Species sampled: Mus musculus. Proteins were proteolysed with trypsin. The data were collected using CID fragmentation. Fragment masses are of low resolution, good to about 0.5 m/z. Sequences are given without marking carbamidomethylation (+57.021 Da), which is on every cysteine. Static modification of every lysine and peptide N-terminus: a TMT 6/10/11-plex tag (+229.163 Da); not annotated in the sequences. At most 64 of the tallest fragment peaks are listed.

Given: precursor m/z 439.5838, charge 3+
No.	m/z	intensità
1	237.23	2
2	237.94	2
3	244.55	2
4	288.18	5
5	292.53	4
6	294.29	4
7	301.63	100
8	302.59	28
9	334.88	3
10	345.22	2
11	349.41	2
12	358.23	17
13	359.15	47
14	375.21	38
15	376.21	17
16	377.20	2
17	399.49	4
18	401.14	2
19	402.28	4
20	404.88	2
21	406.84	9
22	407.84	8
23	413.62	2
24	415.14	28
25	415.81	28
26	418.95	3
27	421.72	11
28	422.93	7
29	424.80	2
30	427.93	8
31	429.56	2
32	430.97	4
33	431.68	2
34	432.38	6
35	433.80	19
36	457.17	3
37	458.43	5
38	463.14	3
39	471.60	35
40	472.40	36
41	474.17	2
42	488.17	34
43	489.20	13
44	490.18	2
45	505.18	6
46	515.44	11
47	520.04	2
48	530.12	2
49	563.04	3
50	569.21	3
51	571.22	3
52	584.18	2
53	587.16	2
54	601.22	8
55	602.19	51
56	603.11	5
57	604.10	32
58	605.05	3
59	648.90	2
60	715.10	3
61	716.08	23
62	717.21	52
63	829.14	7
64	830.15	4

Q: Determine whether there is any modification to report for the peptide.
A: No, none.

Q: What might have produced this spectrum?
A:
#1 DQGGELLSLR	0.99

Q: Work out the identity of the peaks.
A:
- 301.63: y5++
- 359.15: b5++
- 375.21: y3
- 471.60: b7++
- 488.17: y4
- 415.14: b6++
- 716.08: b5
- 433.80: precursor-H2O+++
- 489.20: y4 M+1
- 515.44: b8++
- 601.22: y5
- 829.14: b6
- 288.18: y2
- 830.15: b6 M+1
- 587.16: b4
- 530.12: b3